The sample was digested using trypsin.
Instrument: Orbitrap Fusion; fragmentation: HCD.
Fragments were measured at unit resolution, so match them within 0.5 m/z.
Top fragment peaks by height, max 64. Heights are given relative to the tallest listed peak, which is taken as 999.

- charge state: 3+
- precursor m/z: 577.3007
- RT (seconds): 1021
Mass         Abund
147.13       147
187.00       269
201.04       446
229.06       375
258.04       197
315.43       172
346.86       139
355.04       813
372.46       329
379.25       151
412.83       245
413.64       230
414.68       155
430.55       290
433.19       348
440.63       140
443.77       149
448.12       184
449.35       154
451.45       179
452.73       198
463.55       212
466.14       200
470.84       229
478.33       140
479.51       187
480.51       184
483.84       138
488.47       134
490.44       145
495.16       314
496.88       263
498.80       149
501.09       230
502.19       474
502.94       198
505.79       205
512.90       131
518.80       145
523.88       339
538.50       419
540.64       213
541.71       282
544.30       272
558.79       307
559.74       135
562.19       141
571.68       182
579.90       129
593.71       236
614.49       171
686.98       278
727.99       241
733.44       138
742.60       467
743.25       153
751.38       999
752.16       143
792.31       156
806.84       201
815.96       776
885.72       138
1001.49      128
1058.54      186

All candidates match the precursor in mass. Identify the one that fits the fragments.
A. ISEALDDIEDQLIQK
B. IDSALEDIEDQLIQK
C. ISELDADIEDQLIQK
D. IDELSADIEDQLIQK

IDELSADIEDQLIQK, listed as D. b and y ions matched in the spectrum: 5 for A, 6 for B, 5 for C and 8 for D.

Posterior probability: 95%
Identified fragments: 501.09 is y(4); 686.98 is y(12)^2; 751.38 is y(13)^2; 229.06 is b(2); 372.46 is b(7)^2; 792.31 is b(14)^2; 258.04 is y(2)-NH3; 201.04 is a(2)